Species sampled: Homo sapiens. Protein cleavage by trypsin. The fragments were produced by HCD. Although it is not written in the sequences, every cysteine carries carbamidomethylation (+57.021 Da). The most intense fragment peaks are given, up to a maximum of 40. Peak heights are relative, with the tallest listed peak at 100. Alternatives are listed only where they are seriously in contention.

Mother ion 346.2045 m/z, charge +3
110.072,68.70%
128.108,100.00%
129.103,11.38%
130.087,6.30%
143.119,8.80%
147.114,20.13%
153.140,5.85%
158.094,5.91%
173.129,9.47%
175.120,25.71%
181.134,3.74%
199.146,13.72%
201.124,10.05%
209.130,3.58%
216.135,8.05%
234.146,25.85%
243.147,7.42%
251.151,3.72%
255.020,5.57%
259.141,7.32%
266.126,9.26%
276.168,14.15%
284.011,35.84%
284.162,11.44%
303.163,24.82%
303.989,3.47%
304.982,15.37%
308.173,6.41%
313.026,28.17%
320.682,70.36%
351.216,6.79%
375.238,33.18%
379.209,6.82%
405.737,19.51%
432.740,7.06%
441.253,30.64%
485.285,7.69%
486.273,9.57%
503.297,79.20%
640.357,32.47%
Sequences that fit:
* [+42.0106]-LAGLHQVTR (0.99)
Calculated monoisotopic mass: 1035.5825 Da; Precursor mass error: +8.8 ppm; Intensity explained: 74%; Protein match: Ribonuclease P protein subunit p25 (RPP25, Q9BUL9); Taxon: Homo sapiens; Precursor neutral mass: 1035.592 Da
What each peak is:
110.072,68.70% immonium H
128.108,100.00% a1
129.103,11.38% n/a
130.087,6.30% n/a
143.119,8.80% n/a
147.114,20.13% n/a
153.140,5.85% n/a
158.094,5.91% y1-NH3
173.129,9.47% internal VT-CO
175.120,25.71% y1
181.134,3.74% n/a
199.146,13.72% a2
201.124,10.05% internal VT
209.130,3.58% b2-H2O
216.135,8.05% n/a
234.146,25.85% n/a
243.147,7.42% y4-H2O(2+)
251.151,3.72% internal LH
255.020,5.57% n/a
259.141,7.32% y2-NH3
266.126,9.26% internal HQ
276.168,14.15% y2
284.011,35.84% n/a
284.162,11.44% b3
303.163,24.82% n/a
303.989,3.47% n/a
304.982,15.37% n/a
308.173,6.41% internal GLH
313.026,28.17% n/a
320.682,70.36% y5(2+)
351.216,6.79% n/a
375.238,33.18% y3
379.209,6.82% internal LHQ
405.737,19.51% y7(2+)
432.740,7.06% y8-NH3(2+)
441.253,30.64% y8(2+)
485.285,7.69% y4-H2O
486.273,9.57% y4-NH3
503.297,79.20% y4
640.357,32.47% y5